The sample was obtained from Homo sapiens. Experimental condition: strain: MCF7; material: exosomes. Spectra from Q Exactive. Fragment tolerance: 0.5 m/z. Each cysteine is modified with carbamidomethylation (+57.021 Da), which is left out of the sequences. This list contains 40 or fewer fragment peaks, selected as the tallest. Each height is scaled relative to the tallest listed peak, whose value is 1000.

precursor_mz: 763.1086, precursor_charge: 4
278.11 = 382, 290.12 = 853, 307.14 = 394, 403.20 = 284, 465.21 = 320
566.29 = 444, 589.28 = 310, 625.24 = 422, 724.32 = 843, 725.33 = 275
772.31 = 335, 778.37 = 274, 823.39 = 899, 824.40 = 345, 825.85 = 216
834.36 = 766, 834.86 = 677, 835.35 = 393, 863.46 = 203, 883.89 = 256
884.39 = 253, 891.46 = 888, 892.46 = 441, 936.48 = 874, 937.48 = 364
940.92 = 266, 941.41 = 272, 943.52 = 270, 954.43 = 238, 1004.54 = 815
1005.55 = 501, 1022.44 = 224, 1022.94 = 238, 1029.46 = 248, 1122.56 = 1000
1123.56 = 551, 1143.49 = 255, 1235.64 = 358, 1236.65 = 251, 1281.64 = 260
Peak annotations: none made
Likeliest peptide: no peptide assigned